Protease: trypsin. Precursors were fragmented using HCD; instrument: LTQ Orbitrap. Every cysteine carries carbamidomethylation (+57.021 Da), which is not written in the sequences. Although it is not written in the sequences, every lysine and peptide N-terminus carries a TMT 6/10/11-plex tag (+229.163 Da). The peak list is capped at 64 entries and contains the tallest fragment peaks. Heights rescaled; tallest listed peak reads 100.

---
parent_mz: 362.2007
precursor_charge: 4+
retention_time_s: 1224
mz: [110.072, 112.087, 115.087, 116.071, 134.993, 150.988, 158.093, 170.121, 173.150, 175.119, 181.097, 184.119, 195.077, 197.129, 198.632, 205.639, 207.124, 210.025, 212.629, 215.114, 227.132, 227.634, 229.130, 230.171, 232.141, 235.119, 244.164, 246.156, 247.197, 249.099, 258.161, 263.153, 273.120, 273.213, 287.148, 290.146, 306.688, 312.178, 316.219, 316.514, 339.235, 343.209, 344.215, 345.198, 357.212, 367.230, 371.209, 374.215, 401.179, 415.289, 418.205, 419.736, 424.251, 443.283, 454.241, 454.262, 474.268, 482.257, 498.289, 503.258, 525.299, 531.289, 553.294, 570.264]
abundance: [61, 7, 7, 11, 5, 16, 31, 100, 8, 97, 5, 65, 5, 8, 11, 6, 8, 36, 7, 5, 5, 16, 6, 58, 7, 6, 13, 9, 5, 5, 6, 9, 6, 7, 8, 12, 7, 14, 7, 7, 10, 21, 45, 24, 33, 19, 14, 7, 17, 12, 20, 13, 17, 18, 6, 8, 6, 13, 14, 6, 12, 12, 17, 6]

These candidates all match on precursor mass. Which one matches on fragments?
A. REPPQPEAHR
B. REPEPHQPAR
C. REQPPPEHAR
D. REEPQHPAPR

B; REPEPHQPAR.

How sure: almost certain, 99%
Peak assignments: 175.12 is y1, 110.07 is imm(H), 230.17 is cleaved tag, 158.09 is y1-17, 343.21 is y3, 371.21 is b4^2, 498.29 is b2-17, 419.74 is b5^2, 246.16 is y2, 306.69 is b3^2, 112.09 is imm(R-17), 258.16 is b2^2, 454.24 is y4-17, 229.13 is y2-17